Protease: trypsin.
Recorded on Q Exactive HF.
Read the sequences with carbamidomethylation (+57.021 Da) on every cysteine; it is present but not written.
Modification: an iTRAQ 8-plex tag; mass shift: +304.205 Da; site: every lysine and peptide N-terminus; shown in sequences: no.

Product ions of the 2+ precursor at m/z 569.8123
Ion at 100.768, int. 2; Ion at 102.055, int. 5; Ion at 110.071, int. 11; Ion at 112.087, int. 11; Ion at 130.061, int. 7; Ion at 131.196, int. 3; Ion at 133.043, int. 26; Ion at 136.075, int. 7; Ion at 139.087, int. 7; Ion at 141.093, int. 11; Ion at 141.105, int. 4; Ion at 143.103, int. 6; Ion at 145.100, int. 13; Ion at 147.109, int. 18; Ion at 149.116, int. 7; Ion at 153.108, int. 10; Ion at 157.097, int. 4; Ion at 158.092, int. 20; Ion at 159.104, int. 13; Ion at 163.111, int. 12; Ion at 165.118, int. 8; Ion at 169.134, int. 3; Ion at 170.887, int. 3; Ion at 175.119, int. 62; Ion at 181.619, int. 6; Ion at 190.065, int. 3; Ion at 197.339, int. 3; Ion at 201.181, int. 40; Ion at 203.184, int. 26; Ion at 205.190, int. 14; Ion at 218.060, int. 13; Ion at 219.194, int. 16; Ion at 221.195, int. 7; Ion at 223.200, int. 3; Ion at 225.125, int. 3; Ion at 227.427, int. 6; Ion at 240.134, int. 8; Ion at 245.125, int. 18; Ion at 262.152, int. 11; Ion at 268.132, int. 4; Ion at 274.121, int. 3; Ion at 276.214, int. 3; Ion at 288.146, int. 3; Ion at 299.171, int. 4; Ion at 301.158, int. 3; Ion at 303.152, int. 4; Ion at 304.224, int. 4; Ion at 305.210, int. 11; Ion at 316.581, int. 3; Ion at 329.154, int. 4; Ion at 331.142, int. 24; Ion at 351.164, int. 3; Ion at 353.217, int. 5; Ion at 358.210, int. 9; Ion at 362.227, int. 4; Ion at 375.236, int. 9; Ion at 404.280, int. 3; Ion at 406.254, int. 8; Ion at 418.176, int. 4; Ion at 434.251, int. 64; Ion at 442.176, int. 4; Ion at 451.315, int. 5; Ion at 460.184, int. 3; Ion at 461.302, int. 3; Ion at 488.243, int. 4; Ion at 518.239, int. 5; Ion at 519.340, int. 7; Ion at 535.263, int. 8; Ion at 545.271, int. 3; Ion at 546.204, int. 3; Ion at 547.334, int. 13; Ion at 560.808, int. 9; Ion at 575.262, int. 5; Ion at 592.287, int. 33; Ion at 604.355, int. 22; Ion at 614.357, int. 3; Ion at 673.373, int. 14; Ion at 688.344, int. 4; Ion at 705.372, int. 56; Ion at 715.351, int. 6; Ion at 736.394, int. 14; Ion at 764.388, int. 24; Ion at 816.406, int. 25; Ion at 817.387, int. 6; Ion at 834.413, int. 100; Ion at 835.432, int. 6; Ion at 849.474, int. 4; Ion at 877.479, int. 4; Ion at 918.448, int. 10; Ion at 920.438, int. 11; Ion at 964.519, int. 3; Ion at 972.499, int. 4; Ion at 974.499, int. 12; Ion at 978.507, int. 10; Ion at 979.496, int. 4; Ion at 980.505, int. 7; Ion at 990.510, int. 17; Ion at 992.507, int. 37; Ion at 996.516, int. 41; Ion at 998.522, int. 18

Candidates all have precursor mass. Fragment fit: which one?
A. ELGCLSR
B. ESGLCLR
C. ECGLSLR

Candidate A.

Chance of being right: 0.99
Annotation: 102.055 is imm. E | 112.087 is imm. R-NH3 | 133.043 is imm. C(cam) | 158.092 is y1-NH3 | 175.119 is y1 | 245.125 is y2-NH3 | 262.152 is y2 | 268.132 is y4 2+ | 305.210 is cleaved tag | 331.142 is LGC internal | 358.210 is y3-NH3 | 375.236 is y3 | 406.254 is a1 | 418.176 is GCLS internal | 434.251 is b1 | 518.239 is y4-NH3 | 519.340 is a2 | 535.263 is y4 | 547.334 is b2 | 560.808 is p-H2O 2+ | 575.262 is y5-NH3 | 592.287 is y5 | 604.355 is b3 | 688.344 is y6-NH3 | 705.372 is y6 | 736.394 is a4 | 764.388 is b4 | 877.479 is b5 | 964.519 is b6